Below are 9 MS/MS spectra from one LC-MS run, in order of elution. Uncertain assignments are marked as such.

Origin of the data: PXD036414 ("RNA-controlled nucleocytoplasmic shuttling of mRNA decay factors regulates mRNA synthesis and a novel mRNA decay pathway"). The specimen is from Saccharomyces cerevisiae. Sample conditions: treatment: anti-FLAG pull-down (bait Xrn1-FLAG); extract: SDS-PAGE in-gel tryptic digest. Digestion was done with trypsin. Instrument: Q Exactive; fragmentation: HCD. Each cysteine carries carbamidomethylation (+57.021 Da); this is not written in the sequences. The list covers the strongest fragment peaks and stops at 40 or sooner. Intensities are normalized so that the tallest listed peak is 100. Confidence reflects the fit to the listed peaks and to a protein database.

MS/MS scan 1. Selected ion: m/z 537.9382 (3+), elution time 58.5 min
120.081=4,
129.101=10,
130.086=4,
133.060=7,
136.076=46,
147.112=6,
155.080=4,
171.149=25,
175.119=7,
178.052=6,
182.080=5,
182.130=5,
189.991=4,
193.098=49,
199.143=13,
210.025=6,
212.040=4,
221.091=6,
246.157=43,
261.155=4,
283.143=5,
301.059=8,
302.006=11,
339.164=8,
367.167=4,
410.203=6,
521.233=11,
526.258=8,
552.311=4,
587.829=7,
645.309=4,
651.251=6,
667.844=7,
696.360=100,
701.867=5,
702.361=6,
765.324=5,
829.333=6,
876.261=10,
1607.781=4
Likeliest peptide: unidentified

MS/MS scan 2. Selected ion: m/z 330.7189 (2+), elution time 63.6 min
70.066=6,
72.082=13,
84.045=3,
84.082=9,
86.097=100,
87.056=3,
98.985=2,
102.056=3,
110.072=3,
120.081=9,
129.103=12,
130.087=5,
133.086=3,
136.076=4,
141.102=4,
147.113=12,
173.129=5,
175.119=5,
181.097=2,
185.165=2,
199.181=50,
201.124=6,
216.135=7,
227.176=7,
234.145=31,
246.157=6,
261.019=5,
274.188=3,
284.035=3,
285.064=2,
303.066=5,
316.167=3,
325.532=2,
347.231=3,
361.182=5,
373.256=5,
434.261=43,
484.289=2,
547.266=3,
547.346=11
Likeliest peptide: unassigned

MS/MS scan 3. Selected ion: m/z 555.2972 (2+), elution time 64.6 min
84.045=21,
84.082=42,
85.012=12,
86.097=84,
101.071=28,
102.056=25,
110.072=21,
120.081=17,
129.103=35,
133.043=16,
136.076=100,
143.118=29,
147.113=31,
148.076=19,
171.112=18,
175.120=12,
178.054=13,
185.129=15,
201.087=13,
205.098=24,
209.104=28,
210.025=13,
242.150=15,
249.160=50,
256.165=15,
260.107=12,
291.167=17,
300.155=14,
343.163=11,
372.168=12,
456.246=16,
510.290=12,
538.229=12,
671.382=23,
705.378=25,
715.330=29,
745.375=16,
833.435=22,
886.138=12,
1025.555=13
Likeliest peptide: YLQETAISGK
Confidence in the match: 0.70
Fragment assignments: y1 at 147.113, y3 at 291.167, y7 at 705.378, y8 at 833.435, y1-H2O at 129.103, a2 at 249.160, imm E-H2O at 84.045, imm K-NH3 at 84.082, imm L/I at 86.097, imm Q at 101.071, imm E at 102.056, imm Y at 136.076

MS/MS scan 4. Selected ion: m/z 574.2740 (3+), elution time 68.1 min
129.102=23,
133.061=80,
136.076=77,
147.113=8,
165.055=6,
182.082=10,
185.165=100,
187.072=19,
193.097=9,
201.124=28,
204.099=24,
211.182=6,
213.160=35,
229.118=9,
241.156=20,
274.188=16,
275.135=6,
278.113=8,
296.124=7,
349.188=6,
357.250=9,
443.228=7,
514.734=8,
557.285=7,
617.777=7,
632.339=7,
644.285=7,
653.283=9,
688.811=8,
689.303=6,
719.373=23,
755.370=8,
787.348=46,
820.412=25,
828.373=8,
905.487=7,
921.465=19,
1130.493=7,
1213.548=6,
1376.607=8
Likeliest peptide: unassigned

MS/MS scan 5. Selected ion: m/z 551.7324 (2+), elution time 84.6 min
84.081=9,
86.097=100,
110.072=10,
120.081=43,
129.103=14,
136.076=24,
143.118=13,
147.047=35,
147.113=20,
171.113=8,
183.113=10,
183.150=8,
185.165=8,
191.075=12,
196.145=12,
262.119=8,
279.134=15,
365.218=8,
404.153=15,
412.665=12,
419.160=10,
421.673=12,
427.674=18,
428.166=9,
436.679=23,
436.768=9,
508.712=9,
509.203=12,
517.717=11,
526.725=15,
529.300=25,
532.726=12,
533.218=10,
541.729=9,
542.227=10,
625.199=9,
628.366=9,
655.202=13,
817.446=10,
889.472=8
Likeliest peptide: no reliable match

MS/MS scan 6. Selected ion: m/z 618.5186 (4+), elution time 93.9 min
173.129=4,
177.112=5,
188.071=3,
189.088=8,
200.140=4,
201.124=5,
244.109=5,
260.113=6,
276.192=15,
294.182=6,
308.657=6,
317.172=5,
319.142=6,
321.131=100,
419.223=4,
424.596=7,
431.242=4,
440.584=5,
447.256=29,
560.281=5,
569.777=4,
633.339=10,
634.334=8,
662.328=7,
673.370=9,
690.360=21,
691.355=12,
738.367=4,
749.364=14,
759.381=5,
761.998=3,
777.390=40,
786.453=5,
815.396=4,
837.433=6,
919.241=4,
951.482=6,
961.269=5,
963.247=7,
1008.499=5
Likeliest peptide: unknown

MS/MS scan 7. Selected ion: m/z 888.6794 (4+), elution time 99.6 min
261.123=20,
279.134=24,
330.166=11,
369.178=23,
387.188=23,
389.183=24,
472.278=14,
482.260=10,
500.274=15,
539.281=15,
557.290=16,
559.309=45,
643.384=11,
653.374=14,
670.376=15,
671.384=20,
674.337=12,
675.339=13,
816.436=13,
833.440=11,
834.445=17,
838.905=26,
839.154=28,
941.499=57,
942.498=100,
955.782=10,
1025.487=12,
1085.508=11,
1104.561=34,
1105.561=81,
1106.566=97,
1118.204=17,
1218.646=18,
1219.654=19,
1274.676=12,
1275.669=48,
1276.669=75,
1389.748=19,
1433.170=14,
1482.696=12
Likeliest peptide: unknown

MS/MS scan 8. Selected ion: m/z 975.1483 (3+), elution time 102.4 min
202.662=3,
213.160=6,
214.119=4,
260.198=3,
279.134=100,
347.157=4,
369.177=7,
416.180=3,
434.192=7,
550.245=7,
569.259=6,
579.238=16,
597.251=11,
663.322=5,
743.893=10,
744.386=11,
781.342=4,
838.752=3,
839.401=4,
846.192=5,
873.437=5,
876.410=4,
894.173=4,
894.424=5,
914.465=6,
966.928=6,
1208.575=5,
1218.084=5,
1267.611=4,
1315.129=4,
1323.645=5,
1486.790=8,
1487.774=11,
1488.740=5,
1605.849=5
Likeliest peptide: none found

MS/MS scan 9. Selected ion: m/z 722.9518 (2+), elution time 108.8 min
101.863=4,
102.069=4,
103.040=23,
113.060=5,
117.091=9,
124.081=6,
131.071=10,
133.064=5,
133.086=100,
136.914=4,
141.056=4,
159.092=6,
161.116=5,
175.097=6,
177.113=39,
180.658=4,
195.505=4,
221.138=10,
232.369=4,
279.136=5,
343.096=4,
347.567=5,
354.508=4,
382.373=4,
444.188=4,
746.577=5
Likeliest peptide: none found